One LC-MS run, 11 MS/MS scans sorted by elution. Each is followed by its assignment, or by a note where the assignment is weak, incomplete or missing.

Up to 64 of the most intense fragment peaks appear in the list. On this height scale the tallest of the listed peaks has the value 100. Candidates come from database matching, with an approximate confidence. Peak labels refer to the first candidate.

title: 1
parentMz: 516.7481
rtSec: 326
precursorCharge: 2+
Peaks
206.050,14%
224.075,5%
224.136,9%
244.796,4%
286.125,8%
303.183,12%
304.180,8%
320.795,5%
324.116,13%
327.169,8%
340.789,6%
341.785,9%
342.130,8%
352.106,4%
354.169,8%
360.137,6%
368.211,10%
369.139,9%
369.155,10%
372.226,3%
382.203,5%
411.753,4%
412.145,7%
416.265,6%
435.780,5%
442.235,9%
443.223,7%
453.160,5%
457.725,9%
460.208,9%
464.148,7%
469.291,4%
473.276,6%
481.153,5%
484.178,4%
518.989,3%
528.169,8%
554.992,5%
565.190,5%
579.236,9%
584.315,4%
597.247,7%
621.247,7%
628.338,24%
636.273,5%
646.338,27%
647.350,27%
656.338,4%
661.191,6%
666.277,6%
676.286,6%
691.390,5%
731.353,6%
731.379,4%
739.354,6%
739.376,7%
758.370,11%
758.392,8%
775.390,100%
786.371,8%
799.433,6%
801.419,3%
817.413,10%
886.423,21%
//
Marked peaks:
mz,ion
303.183,y2 +QR
416.265,y3 +I
775.390,y6 +EET
628.338,y5-H2O
758.370,y6-NH3
886.423,y7-NH3
443.223,y7-H2O++
369.139,b3-H2O
342.130,internal EET-H2O
360.137,internal EET
Top hit: EQEETIQR
Confidence: outside chance
Alternatives: none found
Observed mass: 1031.482 Da

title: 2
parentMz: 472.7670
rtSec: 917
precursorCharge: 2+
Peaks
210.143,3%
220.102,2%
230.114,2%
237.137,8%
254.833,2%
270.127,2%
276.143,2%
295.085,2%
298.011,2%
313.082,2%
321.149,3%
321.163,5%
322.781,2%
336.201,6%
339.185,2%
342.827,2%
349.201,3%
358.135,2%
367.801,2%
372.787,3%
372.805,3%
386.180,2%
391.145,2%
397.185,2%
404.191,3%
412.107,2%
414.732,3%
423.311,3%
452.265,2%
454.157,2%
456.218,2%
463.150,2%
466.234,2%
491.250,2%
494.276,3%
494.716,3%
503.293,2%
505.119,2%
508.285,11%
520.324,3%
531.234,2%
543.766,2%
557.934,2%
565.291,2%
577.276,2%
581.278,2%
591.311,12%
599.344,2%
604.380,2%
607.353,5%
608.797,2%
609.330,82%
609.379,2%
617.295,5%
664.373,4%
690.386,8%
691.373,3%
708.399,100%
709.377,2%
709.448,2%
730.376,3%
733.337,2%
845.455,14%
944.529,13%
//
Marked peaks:
mz,ion
508.285,y4
609.330,y5 +T
708.399,y6 +V
845.455,y7 +H
336.201,b3 +VHV
607.353,b6 +TGI
690.386,y6-H2O
691.373,y6-NH3
944.529,p
Top hit: VHVTGIYR
Confidence: secure
Alternatives: none found
PTMs: none
Observed mass: 943.519 Da

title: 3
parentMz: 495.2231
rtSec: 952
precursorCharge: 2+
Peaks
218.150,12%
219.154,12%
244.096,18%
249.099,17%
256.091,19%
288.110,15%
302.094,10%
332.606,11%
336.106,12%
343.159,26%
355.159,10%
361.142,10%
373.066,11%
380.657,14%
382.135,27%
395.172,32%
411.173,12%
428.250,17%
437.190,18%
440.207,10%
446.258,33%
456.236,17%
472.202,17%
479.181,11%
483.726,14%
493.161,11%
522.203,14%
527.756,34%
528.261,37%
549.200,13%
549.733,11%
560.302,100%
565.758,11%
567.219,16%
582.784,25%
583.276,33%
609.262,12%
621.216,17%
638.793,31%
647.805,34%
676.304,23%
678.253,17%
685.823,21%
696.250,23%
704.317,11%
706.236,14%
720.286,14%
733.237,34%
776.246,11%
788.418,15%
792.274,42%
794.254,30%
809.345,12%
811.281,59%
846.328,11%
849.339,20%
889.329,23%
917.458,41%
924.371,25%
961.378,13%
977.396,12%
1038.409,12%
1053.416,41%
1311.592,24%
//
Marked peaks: none
Top hit: no peptide assigned
Observed mass: 988.432 Da

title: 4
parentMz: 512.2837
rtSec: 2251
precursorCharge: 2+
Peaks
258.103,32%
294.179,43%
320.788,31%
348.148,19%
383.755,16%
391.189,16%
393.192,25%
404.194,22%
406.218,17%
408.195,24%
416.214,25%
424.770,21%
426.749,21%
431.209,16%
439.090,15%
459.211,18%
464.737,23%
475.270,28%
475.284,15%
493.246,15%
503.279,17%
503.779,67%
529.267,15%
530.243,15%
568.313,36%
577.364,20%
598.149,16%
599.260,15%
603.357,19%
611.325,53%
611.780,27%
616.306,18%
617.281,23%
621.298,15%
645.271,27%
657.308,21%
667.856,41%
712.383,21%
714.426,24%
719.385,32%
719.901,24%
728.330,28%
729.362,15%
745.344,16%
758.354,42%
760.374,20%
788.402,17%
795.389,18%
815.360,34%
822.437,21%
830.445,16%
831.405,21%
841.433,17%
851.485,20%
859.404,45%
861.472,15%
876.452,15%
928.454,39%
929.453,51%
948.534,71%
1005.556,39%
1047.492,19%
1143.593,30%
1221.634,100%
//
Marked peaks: none
Top hit: unidentified
Observed mass: 1022.553 Da

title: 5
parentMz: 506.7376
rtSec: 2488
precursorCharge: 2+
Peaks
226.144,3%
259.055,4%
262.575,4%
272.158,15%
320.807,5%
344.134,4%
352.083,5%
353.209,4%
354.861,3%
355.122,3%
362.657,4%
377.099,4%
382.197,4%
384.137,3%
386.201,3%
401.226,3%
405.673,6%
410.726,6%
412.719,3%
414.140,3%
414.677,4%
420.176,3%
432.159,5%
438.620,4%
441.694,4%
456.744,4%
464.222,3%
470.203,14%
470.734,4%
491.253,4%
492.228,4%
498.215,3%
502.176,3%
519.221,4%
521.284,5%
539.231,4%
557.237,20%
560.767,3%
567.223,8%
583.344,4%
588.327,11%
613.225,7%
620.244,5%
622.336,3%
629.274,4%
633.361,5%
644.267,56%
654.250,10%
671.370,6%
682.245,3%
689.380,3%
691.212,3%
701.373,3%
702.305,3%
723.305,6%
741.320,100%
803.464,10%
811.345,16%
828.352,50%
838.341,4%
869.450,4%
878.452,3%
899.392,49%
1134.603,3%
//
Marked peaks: none
Top hit: unassigned
Observed mass: 1011.461 Da

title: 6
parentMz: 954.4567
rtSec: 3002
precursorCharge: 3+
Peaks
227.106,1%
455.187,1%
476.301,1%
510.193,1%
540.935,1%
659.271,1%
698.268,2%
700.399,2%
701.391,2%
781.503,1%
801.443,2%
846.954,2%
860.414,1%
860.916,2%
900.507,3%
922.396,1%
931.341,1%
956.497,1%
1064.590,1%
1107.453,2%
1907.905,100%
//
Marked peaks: none
Top hit: unknown
Observed mass: 2860.348 Da

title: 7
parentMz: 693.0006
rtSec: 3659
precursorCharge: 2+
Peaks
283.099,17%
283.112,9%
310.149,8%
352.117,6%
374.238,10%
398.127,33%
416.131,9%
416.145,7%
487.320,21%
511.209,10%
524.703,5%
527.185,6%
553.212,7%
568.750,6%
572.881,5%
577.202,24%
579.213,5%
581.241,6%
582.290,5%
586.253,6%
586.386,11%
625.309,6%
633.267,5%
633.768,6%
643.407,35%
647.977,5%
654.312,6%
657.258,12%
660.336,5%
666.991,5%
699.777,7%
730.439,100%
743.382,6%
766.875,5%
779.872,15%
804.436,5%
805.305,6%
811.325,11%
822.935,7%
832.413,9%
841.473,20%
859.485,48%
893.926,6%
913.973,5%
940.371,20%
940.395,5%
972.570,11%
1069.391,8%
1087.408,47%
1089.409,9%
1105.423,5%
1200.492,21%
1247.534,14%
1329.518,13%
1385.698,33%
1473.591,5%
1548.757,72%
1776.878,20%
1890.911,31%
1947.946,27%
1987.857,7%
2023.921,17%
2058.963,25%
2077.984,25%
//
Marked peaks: none
Top hit: unassigned
Observed mass: 1383.987 Da

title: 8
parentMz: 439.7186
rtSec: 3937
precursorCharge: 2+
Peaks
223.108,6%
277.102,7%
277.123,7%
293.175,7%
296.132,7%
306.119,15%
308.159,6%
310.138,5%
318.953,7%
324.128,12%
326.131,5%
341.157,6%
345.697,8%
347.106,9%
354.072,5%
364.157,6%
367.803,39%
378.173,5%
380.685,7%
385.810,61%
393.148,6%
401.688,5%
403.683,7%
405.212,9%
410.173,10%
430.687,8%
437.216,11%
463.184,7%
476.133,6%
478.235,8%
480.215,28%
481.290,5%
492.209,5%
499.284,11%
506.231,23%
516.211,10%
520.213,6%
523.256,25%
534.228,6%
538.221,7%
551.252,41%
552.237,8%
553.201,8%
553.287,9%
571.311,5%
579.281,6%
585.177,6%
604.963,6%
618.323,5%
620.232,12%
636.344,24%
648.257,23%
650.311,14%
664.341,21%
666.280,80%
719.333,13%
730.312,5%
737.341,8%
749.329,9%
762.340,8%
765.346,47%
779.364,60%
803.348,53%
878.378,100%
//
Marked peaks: none
Top hit: unknown
Observed mass: 877.423 Da

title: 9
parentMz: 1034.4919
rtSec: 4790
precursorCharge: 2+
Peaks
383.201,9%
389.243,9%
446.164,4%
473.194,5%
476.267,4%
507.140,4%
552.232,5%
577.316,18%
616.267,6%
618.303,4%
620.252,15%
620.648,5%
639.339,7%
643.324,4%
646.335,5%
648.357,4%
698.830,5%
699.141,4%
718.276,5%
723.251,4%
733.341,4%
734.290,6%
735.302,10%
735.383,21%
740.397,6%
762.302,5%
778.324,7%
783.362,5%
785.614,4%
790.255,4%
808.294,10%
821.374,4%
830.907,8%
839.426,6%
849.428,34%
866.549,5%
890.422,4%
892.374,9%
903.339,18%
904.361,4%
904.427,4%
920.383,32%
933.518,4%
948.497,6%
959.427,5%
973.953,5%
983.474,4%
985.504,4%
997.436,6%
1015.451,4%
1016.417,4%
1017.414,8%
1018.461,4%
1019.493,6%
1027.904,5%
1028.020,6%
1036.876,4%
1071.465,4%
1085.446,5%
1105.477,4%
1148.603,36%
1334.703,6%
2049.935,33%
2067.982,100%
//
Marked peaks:
mz,ion
389.243,y3 +EIK
476.267,y4 +S
577.316,y5 +T
648.357,y6 +A
735.383,y7 +S
849.428,y8 +N
948.497,y9 +V
1148.603,y11 +IS
1334.703,y12 +W
620.252,b5
734.290,b6 +N
920.383,b7 +W
903.339,b7-NH3
1015.451,b8-H2O
1016.417,b8-NH3
892.374,a7
2067.982,p
Top hit: FEDIDNWISVNSATSEIK
Confidence: secure
Alternatives: none found
PTMs: none
Observed mass: 2066.969 Da

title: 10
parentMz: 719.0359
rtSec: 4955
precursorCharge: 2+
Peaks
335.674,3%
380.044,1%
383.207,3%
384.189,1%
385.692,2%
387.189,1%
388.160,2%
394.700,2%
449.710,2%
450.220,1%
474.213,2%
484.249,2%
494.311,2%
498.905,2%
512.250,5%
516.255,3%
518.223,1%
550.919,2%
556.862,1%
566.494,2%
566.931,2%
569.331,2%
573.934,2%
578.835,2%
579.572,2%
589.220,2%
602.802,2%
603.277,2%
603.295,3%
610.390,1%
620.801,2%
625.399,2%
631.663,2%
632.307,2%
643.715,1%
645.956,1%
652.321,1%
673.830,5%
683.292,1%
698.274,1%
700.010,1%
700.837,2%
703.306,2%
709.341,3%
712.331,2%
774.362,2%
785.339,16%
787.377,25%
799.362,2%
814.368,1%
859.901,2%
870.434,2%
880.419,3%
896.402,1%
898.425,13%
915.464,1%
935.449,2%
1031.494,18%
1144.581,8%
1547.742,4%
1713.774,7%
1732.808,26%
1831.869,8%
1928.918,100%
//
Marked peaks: none
Top hit: not identified
Observed mass: 1436.057 Da

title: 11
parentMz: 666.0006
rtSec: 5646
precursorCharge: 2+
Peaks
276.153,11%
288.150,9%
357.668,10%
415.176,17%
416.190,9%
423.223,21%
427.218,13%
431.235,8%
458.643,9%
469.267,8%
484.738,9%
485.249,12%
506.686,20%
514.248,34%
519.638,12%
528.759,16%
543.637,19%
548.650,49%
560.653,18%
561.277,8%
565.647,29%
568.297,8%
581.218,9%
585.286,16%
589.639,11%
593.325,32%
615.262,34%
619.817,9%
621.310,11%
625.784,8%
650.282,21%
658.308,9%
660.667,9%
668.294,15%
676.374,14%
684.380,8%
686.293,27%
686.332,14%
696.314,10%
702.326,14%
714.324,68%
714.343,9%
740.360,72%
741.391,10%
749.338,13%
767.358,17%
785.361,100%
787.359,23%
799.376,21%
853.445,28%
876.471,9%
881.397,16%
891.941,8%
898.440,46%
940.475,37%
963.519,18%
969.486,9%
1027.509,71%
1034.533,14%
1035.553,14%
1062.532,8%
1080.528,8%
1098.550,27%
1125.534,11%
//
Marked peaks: none
Top hit: none found
Observed mass: 1329.987 Da

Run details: Source organism: Bos taurus. Sample details: strain: Holstein (donor dams); material: pooled embryos; setting: developed in vivo; time: blastocyst. The proteins underwent trypsin digestion. Mass spectrometer: timsTOF Pro.